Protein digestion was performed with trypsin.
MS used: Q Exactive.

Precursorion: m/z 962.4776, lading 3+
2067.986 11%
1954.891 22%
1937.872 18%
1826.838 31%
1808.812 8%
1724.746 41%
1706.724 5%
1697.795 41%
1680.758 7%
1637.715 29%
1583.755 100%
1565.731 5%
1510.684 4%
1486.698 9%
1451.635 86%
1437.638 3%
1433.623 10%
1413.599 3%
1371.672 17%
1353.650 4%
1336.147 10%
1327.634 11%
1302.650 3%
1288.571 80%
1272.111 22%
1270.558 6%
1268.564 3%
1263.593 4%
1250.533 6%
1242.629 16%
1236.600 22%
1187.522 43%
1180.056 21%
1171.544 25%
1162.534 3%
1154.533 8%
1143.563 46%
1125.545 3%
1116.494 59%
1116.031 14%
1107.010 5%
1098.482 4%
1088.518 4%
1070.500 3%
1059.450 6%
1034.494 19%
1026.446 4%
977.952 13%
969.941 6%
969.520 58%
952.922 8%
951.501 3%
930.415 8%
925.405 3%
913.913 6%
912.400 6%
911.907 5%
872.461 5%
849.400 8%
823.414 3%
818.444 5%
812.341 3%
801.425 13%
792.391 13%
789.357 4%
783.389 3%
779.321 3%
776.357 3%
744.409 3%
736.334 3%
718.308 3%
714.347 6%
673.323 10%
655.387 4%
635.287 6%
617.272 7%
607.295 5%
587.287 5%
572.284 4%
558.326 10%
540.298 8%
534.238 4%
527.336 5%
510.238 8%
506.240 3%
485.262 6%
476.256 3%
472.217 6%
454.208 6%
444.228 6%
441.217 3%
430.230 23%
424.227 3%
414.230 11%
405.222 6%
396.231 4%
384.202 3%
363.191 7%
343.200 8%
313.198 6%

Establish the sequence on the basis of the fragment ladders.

Neutral mass 2884.411 Da (precursor m/z 962.4776, 3+).

The y series goes from the C-terminus, and its starting value is water plus a proton (19.018):
y 430.230: +411.212 = a stretch of undetermined residues
y 558.326: +128.096 = K
y 744.409: +186.083 = W
y 801.425: +57.016 = G
y 872.461: +71.036 = A
y 969.520: +97.059 = P
y 1143.563: +174.043 = a stretch of undetermined residues
y 1242.629: +99.066 = V
y 1371.672: +129.043 = E
y 1486.698: +115.026 = D
y 1583.755: +97.057 = P
y 1697.795: +114.040 = N
y 1826.838: +129.043 = E
y 1954.891: +128.053 = Q
y 2067.986: +113.095 = L/I
From the last y ion to the intact peptide (MH+): 817.43 = a stretch of undetermined residues

b ions, from the N-terminus, starting at a proton (1.007):
b 343.200: +342.193 = a gap that fits R + W (order open)
b 414.230: +71.030 = A
b 818.444: +404.214 = a stretch of undetermined residues

Together the steps give [342.193 Da]A[404.214 Da]LQENPDEV[174.043 Da]PAGWK[411.212 Da], with each open stretch written as its mass. Each L may be isoleucine.

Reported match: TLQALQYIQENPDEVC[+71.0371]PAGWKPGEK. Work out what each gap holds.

Gap 342.193 -> TLQ (342.190)
Gap 404.214 -> LQY (404.206)
Gap 174.043 -> C[+71.0371] (174.046)
Gap 411.212 -> PGEK (411.212)
Whole peptide: calculated 2884.407 Da, measured 2884.411.

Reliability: 0.90
Identified fragments: b3 343.20 | b4 414.23 | y4 430.23 | y9-H2O++ 476.26 | y9++ 485.26 | y5 558.33 | y10++ 572.28 | y6 744.41 | y7 801.43 | b7 818.44 | y15++ 849.40 | y8 872.46 | y16++ 913.91 | y9-H2O 951.50 | y9 969.52 | y17++ 977.95 | y18++ 1034.49 | y19-H2O++ 1107.01 | y19++ 1116.03 | y10-H2O 1125.55 | y10 1143.56 | y20-NH3++ 1171.54 | y20++ 1180.06 | y21++ 1236.60 | y11 1242.63 | y22-NH3++ 1263.59 | y22++ 1272.11 | y23-NH3++ 1327.63 | y23++ 1336.15 | y12-H2O 1353.65 | y12 1371.67 | y13 1486.70 | y14-H2O 1565.73 | y14 1583.76 | y15-NH3 1680.76 | y15 1697.80 | y16-H2O 1808.81 | y16 1826.84 | y17-NH3 1937.87 | y17 1954.89 | y18 2067.99